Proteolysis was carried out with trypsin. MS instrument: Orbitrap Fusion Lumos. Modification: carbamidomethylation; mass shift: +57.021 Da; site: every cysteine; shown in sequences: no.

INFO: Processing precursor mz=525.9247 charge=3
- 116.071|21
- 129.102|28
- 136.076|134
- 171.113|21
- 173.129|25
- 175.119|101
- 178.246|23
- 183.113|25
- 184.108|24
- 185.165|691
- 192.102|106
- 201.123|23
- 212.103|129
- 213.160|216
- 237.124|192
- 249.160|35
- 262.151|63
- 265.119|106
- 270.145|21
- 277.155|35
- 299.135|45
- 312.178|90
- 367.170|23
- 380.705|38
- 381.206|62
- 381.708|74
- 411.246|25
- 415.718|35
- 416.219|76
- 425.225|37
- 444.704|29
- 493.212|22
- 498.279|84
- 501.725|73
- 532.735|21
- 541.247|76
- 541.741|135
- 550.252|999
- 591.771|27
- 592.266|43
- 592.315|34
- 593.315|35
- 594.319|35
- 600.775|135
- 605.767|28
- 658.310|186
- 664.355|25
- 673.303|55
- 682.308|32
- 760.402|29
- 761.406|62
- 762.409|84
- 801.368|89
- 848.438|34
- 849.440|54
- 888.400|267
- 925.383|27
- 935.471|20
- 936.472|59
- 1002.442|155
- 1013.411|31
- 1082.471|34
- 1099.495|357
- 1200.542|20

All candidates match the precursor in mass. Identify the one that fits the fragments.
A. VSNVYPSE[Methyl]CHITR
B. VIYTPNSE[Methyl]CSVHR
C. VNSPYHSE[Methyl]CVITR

Choice B (VIYTPNSE[Methyl]CSVHR). Count of matched b and y ions: 1 for A, 16 for B and 1 for C.

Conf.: 90%
Explained peaks: 550.252 (y9++) | 185.165 (a2) | 1099.495 (y9) | 888.400 (y7) | 213.160 (b2) | 237.124 (internal YT-CO) | 658.310 (y5) | 1002.442 (y8) | 600.775 (y10++) | 541.741 (y9-NH3++) | 136.076 (imm(Y)) | 212.103 (internal PN) | 265.119 (internal YT) | 175.119 (y1) | 312.178 (y2) | 801.368 (y6) | 498.279 (y4) | 541.247 (y9-H2O++) | 501.725 (y8++) | 673.303 (y11-H2O++) | 299.135 (internal PNS) | 592.266 (y10-NH3++) | 277.155 (internal IY) | 249.160 (internal IY-CO) | 1082.471 (y9-NH3) | 682.308 (y11++) | 444.704 (y7++) | 591.771 (y10-H2O++) | 411.246 (y3) | 184.108 (internal PN-CO) | 493.212 (y8-NH3++) | 1200.542 (y10)